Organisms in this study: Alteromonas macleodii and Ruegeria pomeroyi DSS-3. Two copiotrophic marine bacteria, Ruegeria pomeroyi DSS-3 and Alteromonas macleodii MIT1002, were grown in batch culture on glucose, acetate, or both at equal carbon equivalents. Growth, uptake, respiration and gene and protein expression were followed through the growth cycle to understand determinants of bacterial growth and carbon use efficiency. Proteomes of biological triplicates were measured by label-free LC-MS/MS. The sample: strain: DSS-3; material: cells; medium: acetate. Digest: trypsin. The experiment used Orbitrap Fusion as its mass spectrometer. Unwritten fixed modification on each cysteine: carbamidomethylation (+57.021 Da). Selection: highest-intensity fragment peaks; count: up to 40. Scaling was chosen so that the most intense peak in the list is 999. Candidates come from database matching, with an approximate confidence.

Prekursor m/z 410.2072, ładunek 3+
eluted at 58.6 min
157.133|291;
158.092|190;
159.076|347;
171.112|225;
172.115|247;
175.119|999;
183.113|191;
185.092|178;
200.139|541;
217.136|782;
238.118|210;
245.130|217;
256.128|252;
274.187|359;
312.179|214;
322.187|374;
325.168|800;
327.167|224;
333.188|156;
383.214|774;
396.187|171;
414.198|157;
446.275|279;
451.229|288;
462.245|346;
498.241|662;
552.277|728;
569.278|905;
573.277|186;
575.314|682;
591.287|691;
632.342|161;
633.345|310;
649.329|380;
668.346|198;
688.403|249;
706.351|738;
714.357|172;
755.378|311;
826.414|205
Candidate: FPSAASVADAHR (0.99)
Mods: none | Calculated mass: 1227.5996 Da | Precursor mass error: +0.1 ppm | Intensity explained: 41% | Backbone bonds with an ion: 9 of 11 | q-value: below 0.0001 | Protein match: Cell division coordinator CpoB (cpoB, Q5LNU6) | Residues: 252-263 | Species: Ruegeria pomeroyi | Neutral mass: 1227.600 Da | Stretches of unproven order: F1-P2, S3-A4
Assignments:
| m/z | ion |
|---|---|
| 158.092 | y1-NH3 |
| 175.119 | y1 |
| 217.136 | a2 |
| 238.118 | internal-PSA-H2O |
| 245.130 | b2 |
| 256.128 | internal-PSA |
| 312.179 | y2 |
| 327.167 | internal-PSAA |
| 383.214 | y3 |
| 414.198 | internal-PSAAS |
| 498.241 | y4 |
| 569.278 | y5 |
| 668.346 | y6 |
| 755.378 | y7 |
| 826.414 | y8 |